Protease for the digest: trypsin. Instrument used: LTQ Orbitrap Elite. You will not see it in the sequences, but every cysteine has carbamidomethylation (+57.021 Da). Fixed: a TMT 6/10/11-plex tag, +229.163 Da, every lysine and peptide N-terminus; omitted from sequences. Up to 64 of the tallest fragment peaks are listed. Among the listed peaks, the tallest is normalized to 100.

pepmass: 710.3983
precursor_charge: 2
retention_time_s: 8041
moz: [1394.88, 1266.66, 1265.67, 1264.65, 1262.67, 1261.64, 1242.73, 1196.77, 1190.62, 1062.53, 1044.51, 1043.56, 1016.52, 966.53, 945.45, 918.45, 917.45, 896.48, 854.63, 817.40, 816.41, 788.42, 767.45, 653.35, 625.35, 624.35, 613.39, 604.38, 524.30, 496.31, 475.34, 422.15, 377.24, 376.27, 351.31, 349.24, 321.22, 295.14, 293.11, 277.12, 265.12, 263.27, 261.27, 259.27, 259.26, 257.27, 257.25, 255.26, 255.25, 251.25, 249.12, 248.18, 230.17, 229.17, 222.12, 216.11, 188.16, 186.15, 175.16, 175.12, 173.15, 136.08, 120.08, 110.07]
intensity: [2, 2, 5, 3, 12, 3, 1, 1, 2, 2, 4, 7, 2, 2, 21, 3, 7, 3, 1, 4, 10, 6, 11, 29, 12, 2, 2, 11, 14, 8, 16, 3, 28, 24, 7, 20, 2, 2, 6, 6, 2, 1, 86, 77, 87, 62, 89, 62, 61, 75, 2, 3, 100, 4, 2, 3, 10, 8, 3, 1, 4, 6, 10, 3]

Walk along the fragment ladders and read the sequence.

Precursor m/z 710.3983, charge 2+, neutral mass 1418.782 Da.

y fragments, read from the C-terminus, starting with one water and one proton (19.018):
y1 376.27: +357.25 = K(+229.16)
y2 475.34: +99.07 = V
y3 604.38: +129.04 = E
y4 767.45: +163.07 = Y
y6 1043.56: +276.11 = a gap that could be E + F
What remains between the final y ion and the whole peptide (MH+)? 376.23 = F with the terminal +229.16

Starting from a proton (1.007), the b series reads from the N-terminus:
b1 377.24: +376.23 = F with the terminal +229.16
b2 524.30: +147.06 = F
b3 653.35: +129.05 = E
b4 816.41: +163.06 = Y
b5 945.45: +129.04 = E
b6 1044.51: +99.06 = V
Last b -> MH+ - H2O (whole peptide): 357.27 = K(+229.16)

The match is the peptide FFEYEVK. Its calculated mass is 1418.785 Da.

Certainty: almost certain, 99%
Marked peaks: {"immonium F": 120.08, "immonium Y": 136.08, "tag ion": 230.17, "a1+": 349.24, "y1+": 376.27, "b1+": 377.24, "int(EYE)": 422.15, "y2+": 475.34, "a2+": 496.31, "b2+": 524.30, "y3+": 604.38, "a3+": 625.35, "b3+": 653.35, "y4+": 767.45, "a4+": 788.42, "b4+": 816.41, "a5+": 917.45, "b5+": 945.45, "y6+": 1043.56, "b6+": 1044.51}